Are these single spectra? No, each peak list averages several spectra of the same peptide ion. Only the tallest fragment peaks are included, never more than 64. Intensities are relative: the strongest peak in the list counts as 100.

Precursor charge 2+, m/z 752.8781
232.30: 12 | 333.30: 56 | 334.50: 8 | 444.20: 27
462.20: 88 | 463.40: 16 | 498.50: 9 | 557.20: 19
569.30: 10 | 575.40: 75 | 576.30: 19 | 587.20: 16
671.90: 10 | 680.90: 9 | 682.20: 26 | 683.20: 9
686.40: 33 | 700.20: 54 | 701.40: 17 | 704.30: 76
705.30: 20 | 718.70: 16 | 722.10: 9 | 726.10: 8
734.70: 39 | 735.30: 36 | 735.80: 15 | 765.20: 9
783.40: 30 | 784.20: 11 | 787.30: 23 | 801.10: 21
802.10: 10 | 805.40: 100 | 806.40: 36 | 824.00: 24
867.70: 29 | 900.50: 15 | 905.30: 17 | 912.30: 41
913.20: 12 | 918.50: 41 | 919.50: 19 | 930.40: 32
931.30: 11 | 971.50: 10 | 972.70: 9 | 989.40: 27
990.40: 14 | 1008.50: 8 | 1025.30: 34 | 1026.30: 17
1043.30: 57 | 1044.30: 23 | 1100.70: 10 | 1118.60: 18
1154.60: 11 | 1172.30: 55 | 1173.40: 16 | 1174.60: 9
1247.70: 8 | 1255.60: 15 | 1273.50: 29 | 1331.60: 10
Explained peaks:
mz,ion
232.30,y2 +GR
333.30,y3 +T
462.20,y4 +E
575.40,y5 +L
704.30,y6 +E
805.40,y7 +T
918.50,y8 +L
989.40,y9 +A
1118.60,y10 +E
1247.70,y11 +E
680.90,y12^2 +L
587.20,b6
700.20,b7 +L
930.40,b9 +TE
1043.30,b10 +L
1172.30,b11 +E
1273.50,b12 +T
444.20,y4-H2O
557.20,y5-H2O
787.30,y7-H2O
900.50,y8-H2O
971.50,y9-H2O
569.30,b6-H2O
682.20,b7-H2O
783.40,b8-H2O
912.30,b9-H2O
1154.60,b11-H2O
1255.60,b12-H2O
463.40,y4 13C
576.30,y5 13C
683.20,b7-H2O 13C
705.30,y6 13C
806.40,y7 13C
913.20,b9-H2O 13C
919.50,y8 13C
931.30,b9 13C
990.40,y9 13C
1044.30,b10 13C
1173.40,b11 13C
Candidates, best first: {"GSLEEALTELETGR": "99%"}
PTMs: none
Formula: C62H105N17O26
Intensity explained: 74%
Backbone bonds with an ion: 11 of 13
Protein: NADH-quinone oxidoreductase subunit G (nuoG, P33602)
Location: 547-560
Order not shown by the fragments: G1-S2, G13-R14

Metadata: Sample source (organism): Escherichia coli. Dissociation method: CID. Fragment masses are of low resolution, good to about 0.5 m/z.